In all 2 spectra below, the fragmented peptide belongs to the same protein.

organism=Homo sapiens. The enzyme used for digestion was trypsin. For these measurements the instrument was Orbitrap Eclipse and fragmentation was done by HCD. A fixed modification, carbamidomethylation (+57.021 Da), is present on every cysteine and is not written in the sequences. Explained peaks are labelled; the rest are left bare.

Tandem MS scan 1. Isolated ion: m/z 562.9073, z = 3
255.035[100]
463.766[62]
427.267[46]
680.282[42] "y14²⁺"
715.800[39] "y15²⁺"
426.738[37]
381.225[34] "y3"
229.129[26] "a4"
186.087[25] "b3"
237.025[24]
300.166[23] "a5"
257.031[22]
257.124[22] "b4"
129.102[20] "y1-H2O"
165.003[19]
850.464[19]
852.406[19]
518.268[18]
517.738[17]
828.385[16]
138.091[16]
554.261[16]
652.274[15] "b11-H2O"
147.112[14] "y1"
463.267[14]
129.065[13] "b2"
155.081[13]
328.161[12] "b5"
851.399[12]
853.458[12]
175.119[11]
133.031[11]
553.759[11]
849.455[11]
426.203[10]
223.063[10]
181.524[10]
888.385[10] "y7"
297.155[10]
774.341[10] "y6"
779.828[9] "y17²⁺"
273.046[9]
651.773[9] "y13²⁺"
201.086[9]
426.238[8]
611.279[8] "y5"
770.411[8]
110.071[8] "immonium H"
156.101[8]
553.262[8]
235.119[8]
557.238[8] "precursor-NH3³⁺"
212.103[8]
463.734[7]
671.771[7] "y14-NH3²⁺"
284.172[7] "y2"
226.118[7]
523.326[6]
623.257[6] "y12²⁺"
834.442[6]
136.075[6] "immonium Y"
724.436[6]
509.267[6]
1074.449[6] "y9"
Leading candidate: GAGAAGGGGGGENYDDPHK - 0.99

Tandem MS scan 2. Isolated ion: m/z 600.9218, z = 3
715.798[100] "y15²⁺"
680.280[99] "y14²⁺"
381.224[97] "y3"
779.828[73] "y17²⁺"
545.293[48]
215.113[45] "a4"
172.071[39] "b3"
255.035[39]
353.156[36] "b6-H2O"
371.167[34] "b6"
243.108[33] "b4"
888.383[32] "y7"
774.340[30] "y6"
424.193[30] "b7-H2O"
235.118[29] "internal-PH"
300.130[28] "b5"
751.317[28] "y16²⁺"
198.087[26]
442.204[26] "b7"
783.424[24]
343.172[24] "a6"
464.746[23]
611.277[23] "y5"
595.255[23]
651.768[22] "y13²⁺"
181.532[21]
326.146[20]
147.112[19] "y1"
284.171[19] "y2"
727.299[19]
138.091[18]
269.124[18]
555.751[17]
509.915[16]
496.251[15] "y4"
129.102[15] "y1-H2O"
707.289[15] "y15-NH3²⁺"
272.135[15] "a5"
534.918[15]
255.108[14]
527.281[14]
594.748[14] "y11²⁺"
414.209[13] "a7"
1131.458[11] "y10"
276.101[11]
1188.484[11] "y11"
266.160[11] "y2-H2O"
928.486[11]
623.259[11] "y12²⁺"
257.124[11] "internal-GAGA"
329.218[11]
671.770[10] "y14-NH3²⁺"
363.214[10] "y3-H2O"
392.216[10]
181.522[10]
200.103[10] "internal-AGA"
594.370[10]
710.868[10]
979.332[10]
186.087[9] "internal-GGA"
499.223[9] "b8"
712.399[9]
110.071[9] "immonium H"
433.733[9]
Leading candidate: GGGAGAAGGGGGGENYDDPHK - 0.99

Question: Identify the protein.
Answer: Heterogeneous nuclear ribonucleoprotein L (HNRNPL, P14866).

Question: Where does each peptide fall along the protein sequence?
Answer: GGGAGAAGGGGGGENYDDPHK (77-97), GAGAAGGGGGGENYDDPHK (79-97).

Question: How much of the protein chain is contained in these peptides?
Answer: The coverage comes to 21 of 589 residues, or 4%.